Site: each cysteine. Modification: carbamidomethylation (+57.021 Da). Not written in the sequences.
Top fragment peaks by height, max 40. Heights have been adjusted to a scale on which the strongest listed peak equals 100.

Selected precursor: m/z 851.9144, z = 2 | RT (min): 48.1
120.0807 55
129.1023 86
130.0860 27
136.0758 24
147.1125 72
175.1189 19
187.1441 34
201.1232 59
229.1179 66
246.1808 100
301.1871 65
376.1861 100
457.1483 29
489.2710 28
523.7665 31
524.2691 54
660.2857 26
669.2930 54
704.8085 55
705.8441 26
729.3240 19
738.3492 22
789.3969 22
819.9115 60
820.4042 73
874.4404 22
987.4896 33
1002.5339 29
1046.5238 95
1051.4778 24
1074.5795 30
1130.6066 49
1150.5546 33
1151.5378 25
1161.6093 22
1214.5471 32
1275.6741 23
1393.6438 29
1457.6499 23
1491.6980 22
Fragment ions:
* 120.0807 = F immonium
* 129.1023 = y1-H2O
* 130.0860 = y1-NH3
* 136.0758 = Y immonium
* 147.1125 = y1
* 201.1232 = a2
* 229.1179 = b2
* 246.1808 = y2
* 376.1861 = b3
* 489.2710 = b4
* 524.2691 = y4
* 729.3240 = b11(2+)
* 789.3969 = b6
* 819.9115 = prec-CH4SO(2+)
* 987.4896 = y8-CH4SO
* 1051.4778 = y8
* 1150.5546 = y9-CH4SO
* 1214.5471 = y9
* 1393.6438 = b11-CH4SO
* 1457.6499 = b11
Candidate sequences:
1. DIFIYHM[Oxidation]KDYDVK	firm
Modifications: oxidation on M7 | Chemical formula: C79H115N17O23S | Theoretical neutral mass: 1701.8072 Da | Precursor error: +4.1 ppm | Matched intensity: 56% | Cleavages seen: 8 of 12 | Observed mass: 1701.814 Da

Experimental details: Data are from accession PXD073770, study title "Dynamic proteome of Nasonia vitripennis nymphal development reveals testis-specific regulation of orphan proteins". Origin (species): Nasonia vitripennis. Protease used: trypsin. What were the spectra measured on? Q Exactive HF.